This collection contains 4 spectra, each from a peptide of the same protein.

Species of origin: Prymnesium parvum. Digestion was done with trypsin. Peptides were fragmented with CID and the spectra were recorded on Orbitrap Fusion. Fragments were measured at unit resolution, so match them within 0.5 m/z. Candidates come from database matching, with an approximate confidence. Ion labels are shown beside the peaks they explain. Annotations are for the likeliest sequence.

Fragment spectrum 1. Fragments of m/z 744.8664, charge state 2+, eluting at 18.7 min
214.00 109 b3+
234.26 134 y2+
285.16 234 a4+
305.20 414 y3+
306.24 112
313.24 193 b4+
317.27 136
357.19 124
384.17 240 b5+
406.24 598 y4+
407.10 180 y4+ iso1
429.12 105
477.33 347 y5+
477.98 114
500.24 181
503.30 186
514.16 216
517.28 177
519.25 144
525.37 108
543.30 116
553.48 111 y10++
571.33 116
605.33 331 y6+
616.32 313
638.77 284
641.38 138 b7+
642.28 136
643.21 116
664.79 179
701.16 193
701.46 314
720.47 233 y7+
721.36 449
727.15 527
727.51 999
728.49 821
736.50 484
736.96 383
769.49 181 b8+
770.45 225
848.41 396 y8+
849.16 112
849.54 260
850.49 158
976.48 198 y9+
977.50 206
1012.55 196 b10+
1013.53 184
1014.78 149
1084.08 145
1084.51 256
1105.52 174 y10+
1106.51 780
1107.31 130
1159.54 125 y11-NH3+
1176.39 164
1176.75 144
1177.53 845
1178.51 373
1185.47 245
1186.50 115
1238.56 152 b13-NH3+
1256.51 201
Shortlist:
  AAAVAEQQDQATASK | 99%

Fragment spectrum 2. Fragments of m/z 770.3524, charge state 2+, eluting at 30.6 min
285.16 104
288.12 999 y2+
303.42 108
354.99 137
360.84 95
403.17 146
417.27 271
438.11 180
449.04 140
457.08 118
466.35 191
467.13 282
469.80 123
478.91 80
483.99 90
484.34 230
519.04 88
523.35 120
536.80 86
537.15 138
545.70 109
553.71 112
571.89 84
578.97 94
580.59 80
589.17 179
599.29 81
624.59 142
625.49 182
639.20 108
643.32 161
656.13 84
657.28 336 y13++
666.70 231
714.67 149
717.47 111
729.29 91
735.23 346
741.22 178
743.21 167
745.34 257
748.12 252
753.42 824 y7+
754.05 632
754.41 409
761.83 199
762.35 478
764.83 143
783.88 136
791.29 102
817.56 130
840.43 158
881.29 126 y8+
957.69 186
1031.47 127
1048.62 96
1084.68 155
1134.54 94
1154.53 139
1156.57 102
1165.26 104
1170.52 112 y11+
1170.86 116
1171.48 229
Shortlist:
  INAASDSQSSGM[+15.9949]SLR | 99%

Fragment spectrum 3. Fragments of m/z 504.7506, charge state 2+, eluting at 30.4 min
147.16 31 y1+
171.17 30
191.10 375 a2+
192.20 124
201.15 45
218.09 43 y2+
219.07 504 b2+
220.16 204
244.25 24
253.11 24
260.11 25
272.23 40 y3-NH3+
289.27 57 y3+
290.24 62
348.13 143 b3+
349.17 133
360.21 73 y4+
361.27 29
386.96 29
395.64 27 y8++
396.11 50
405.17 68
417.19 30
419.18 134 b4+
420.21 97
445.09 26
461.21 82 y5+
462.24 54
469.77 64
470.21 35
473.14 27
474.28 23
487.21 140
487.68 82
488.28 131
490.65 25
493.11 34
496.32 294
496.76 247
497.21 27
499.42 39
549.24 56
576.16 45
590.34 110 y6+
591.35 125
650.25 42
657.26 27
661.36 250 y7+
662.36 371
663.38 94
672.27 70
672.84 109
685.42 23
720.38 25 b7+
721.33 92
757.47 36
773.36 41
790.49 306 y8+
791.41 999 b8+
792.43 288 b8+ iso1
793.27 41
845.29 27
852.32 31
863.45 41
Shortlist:
  AFEAETAAAK | 99%

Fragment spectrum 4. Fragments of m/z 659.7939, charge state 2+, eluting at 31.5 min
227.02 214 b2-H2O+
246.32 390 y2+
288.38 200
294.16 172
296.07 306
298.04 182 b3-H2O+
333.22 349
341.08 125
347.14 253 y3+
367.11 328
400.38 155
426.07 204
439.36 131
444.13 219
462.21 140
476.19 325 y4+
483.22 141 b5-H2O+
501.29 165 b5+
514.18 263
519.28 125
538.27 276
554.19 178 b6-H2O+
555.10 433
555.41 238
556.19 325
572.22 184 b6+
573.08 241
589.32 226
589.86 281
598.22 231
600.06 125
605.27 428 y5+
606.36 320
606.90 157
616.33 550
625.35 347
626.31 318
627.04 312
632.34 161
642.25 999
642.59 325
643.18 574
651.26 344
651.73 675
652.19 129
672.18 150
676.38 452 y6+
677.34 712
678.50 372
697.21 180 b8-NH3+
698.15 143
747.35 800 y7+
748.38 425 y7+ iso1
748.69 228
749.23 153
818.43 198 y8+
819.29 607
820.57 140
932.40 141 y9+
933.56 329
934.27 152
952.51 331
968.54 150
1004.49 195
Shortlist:
  EDAANAAAEETAR | 99%

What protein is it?
Uncharacterized protein (AB1Y20_001093, A0AB34JCY3).

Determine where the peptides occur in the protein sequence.
AFEAETAAAK (293-302), EDAANAAAEETAR (374-386), AAAVAEQQDQATASK (734-748), INAASDSQSSGMSLR (1073-1087).

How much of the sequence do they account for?
They cover 4% of the protein, 53 of its 1360 residues.